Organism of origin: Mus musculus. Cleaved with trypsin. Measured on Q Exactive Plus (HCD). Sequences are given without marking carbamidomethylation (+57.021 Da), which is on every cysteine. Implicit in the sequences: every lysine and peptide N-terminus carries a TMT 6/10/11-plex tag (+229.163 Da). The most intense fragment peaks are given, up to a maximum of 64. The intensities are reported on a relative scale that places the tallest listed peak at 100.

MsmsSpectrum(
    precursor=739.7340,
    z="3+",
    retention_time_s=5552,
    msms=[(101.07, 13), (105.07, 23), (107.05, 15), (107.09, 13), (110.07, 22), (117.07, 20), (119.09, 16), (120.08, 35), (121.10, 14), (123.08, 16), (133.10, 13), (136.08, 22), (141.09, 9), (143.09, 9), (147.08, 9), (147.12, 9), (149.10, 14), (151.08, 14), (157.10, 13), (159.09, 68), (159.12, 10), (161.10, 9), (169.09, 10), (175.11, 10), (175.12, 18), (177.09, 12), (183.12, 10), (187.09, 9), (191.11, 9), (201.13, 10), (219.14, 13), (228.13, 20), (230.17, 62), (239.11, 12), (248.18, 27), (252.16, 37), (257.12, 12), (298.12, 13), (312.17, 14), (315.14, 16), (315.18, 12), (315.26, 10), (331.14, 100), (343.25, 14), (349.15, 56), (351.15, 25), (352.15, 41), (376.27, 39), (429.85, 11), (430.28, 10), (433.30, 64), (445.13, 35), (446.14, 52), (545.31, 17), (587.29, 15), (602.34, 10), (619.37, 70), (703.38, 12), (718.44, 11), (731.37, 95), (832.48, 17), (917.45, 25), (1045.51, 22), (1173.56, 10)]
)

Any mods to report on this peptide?
No.

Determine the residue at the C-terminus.
K = lysine.

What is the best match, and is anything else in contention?
LSDGEWQQVLNVWGK, probability 0.99

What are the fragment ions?
mz,ion
101.07,immonium Q
159.09,immonium W
230.17,tag ion
315.26,a(1)
343.25,b(1)
376.27,y(1)
430.28,b(2)
433.30,y(2)
545.31,b(3)
602.34,b(4)
619.37,y(3)
703.38,a(5)
718.44,y(4)
731.37,b(5)
832.48,y(5)
917.45,b(6)
1045.51,b(7)
1173.56,b(8)

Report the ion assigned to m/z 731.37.
What appears at m/z 731.37 is b(5), namely the first 5 residues (LSDGE), charge 1+.

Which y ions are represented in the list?
y1, y2, y3, y4 and y5.